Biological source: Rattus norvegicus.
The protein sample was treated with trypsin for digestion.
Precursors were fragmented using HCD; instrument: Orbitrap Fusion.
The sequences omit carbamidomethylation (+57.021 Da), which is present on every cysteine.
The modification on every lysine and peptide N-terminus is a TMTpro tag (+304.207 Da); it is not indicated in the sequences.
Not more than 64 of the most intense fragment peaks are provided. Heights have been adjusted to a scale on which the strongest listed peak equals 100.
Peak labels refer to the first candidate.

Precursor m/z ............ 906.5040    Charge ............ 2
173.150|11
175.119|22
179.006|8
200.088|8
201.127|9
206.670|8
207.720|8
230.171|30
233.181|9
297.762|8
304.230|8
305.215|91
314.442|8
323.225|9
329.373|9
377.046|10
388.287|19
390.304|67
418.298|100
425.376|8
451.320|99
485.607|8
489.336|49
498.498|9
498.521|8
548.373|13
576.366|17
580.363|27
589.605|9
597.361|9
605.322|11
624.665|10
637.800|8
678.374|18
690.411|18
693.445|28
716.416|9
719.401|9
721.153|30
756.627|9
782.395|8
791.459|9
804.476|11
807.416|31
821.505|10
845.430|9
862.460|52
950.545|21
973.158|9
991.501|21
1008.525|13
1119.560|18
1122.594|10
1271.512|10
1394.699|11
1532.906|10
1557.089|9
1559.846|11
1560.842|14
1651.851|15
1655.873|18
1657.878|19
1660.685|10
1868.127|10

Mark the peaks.
451.320 is y1 | 580.363 is y2 | 693.445 is y3 | 821.505 is y4 | 950.545 is y5 | 1122.594 is y7 | 1394.699 is y10 | 418.298 is b1 | 489.336 is b2 | 576.366 is b3 | 690.411 is b4 | 862.460 is b6 | 991.501 is b7 | 1119.560 is b8 | 804.476 is y4-NH3 | 845.430 is b6-NH3 | 390.304 is a1 | 548.373 is a3 | 305.215 is intact tag

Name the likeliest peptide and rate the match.
IASNGDEQLEK (prob. 0.99)

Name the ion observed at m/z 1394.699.
Ion: y10. m/z: 1394.699. Corresponds to the last 10 residues (ASNGDEQLEK), charge 1+.

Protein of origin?
RAB GTPase activating protein 1-like (Rabgap1l, A0A8I6AXS5), residues 47 to 57.

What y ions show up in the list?
y1, y2, y3, y4, y5, y7 and y10.